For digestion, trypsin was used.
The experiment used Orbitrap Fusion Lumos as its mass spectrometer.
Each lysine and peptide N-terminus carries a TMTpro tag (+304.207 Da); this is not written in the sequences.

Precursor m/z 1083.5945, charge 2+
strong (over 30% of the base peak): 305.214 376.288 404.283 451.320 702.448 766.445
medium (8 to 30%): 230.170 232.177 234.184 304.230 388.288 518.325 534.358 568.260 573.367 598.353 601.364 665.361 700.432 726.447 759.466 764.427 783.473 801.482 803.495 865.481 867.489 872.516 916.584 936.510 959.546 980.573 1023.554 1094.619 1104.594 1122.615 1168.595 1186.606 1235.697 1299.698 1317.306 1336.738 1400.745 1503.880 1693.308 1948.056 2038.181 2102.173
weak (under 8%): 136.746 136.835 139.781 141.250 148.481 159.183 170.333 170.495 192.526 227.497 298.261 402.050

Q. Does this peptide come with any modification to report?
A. Yes (oxidation on M3 and oxidation on M13).

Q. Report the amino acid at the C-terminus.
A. Lysine, i.e. K.

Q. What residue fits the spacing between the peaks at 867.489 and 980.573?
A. For a gap of 113.084, the match is leucine or isoleucine (L/I), with residue mass 113.084.

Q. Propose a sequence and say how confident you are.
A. {"VNM(+15.99)VTASYITPAM(+15.99)K": 0.99}

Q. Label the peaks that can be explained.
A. y1 = 451.320; y2 = 598.353; y4 = 766.445; y5 = 867.489; y6 = 980.573; b1 = 404.283; b2 = 518.325; b3 = 665.361; b4 = 764.427; b5 = 865.481; b6 = 936.510; b7 = 1023.554; b8 = 1186.606; b9 = 1299.698; b10 = 1400.745; y2-CH4SO = 534.358; y4-CH4SO = 702.448; y5-CH4SO = 803.495; y6-CH4SO = 916.584; b3-CH4SO = 601.364; b4-CH4SO = 700.432; b5-CH4SO = 801.482; b6-CH4SO = 872.516; b7-CH4SO = 959.546; b8-CH4SO = 1122.615; b8-H2O = 1168.595; b9-CH4SO = 1235.697; b10-CH4SO = 1336.738; a1 = 376.288; cleaved tag = 305.214

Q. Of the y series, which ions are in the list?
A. y1, y2, y4, y5 and y6.